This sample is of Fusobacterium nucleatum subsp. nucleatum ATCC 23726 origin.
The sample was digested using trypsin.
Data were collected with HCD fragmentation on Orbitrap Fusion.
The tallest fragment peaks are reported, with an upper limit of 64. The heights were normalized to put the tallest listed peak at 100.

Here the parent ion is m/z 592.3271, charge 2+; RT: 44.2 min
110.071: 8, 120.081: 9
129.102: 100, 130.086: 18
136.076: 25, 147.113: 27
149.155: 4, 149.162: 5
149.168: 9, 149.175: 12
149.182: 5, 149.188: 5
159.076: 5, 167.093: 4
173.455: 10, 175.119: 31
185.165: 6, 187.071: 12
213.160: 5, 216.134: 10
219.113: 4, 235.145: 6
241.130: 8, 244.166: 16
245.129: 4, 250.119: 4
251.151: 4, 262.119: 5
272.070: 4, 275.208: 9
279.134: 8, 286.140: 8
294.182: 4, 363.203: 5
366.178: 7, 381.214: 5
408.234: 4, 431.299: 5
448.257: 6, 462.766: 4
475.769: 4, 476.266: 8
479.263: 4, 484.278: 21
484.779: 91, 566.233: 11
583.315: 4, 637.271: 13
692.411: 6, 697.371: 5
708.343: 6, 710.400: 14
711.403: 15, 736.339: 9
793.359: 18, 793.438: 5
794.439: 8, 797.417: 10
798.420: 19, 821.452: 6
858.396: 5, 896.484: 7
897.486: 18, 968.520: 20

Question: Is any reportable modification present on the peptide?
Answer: No.

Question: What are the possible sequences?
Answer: SKFENFGVKK, 99%

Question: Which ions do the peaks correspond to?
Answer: 120.081 F immonium; 129.102 y1-H2O; 130.086 y1-NH3; 147.113 y1; 216.134 b2; 275.208 y2; 363.203 b3; 431.299 y4; 692.411 y6; 793.359 b7-NH3; 821.452 y7; 968.520 y8

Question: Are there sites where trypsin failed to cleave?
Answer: 2; cleavage was missed after K2 and K9.

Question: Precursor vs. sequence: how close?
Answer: The calculated m/z comes out at 592.3271, for an error of -0.1 ppm.

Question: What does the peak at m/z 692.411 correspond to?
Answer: The signal at m/z 692.411 is annotated y6: the last 6 residues (NFGVKK), charge 1+.

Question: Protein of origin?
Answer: Ribonuclease J (rnj, D5RD58), residues 156 to 165.